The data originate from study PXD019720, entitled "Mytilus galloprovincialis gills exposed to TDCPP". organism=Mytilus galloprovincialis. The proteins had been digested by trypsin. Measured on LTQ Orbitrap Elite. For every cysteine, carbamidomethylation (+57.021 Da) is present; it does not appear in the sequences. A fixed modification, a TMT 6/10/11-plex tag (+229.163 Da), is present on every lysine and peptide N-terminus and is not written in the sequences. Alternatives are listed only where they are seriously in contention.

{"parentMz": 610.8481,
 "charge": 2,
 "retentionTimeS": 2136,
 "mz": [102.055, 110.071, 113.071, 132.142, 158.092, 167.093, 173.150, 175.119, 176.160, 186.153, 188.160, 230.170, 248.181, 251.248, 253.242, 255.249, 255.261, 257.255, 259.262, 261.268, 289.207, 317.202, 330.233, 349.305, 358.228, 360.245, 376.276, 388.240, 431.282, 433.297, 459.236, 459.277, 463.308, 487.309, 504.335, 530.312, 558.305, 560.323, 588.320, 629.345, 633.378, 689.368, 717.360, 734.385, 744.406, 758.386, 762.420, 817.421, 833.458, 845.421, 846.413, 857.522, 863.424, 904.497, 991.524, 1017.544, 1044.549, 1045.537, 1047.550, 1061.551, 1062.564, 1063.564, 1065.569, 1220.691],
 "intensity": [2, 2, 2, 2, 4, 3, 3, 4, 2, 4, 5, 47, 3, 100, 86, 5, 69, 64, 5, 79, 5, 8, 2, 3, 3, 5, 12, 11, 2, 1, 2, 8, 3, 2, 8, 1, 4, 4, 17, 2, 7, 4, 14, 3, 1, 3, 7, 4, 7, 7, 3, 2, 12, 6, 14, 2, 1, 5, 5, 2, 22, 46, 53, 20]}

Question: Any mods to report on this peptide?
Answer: No, none to report.

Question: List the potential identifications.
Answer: SAAEEQK (confidence 99%)

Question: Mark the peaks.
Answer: 230.170 [cleaved tag], 1220.691 [prec], 588.320 [b(4)], 717.360 [b(5)], 376.276 [y(1)], 388.240 [b(2)], 459.277 [b(3)], 317.202 [b(1)], 504.335 [y(2)], 833.458 [y(5)], 845.421 [b(6)], 633.378 [y(3)], 762.420 [y(4)], 904.497 [y(6)], 289.207 [a(1)], 360.245 [a(2)], 817.421 [a(6)], 560.323 [a(4)], 689.368 [a(5)], 431.282 [a(3)], 102.055 [imm. E], 487.309 [y(2)-NH3], 744.406 [y(4)-H2O]